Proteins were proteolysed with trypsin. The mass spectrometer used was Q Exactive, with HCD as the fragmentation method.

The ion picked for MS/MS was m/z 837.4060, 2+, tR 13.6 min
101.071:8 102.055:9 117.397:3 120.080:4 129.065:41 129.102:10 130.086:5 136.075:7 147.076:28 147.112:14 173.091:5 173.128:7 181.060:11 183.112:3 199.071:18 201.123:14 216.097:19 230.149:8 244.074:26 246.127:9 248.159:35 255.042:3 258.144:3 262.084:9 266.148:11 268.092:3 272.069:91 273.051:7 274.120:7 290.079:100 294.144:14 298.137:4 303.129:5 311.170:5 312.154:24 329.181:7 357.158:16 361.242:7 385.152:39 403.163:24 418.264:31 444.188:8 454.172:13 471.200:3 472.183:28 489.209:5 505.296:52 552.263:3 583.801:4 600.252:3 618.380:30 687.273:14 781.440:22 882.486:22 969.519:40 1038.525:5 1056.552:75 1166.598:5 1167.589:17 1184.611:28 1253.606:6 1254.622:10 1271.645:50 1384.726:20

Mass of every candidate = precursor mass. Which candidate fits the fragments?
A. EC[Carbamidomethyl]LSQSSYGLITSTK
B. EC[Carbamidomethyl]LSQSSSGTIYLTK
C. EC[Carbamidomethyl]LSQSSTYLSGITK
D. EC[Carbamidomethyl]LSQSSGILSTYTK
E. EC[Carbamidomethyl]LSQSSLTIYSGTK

Select C (EC[Carbamidomethyl]LSQSSTYLSGITK).

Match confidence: confident
Explained peaks: 101.071 -> Imm-Q; 102.055 -> a1; 129.102 -> y1-H2O; 130.086 -> y1-NH3; 136.075 -> Imm-Y; 147.112 -> y1; 173.128 -> int. LS-CO; 183.112 -> int. LS-H2O; 201.123 -> int. LS; 216.097 -> int. SQ; 230.149 -> y2-H2O; 246.127 -> int. C[Carbamidomethyl]L-CO; 248.159 -> y2; 258.144 -> int. LSG; 262.084 -> a2; 272.069 -> b2-H2O; 274.120 -> int. C[Carbamidomethyl]L; 290.079 -> b2; 303.129 -> int. SQS; 311.170 -> int. LSQ-H2O; 329.181 -> int. LSQ; 361.242 -> y3; 385.152 -> b3-H2O; 403.163 -> b3; 418.264 -> y4; 472.183 -> b4-H2O; 489.209 -> int. C[Carbamidomethyl]LSQ; 505.296 -> y5; 583.801 -> y11-H2O++; 618.380 -> y6; 687.273 -> b6-H2O; 781.440 -> y7; 882.486 -> y8; 969.519 -> y9; 1056.552 -> y10; 1166.598 -> y11-H2O; 1167.589 -> y11-NH3; 1184.611 -> y11; 1254.622 -> y12-NH3; 1271.645 -> y12; 1384.726 -> y13